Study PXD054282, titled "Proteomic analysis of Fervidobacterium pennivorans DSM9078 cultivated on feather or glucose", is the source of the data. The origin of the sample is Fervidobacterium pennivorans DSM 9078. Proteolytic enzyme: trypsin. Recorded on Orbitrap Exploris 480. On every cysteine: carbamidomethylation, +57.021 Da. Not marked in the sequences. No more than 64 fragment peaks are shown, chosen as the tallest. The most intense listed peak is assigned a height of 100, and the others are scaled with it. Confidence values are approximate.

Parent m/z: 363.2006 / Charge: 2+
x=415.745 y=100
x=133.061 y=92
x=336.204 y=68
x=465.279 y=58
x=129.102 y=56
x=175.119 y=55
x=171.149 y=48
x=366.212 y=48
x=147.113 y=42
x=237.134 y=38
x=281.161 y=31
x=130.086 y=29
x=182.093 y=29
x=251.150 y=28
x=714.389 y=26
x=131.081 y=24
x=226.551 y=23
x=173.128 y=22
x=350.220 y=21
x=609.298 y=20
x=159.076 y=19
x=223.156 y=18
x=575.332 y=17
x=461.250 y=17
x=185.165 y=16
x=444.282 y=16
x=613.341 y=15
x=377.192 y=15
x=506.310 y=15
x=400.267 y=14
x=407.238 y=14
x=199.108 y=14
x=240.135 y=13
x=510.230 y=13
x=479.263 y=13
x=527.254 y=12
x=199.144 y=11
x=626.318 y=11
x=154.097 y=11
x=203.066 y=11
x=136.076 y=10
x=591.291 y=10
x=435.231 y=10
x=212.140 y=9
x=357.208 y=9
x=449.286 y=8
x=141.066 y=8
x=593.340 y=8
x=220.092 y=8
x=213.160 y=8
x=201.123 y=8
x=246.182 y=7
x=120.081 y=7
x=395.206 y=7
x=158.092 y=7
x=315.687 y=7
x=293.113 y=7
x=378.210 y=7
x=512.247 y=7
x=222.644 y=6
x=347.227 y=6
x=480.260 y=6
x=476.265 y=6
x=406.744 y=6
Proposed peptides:
* VVHGGEK, probability 85%
Chemical formula: C31H52N10O10
Monoisotopic mass: 724.3868 Da
Precursor mass error: -0.2 ppm
Matched intensity: 23%
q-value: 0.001
From protein: Acetate kinase (ackA, H9UAT5)
Position in protein: 91-97
Observed mass: 724.387 Da
Residues the ladder does not order: G4-E6
Peak labels: 147.113 -> y1, 527.254 -> y5, 626.318 -> y6, 199.144 -> b2, 336.204 -> b3, 129.102 -> y1-H2O, 130.086 -> y1-NH3, 510.230 -> y5-NH3, 609.298 -> y6-NH3, 171.149 -> a2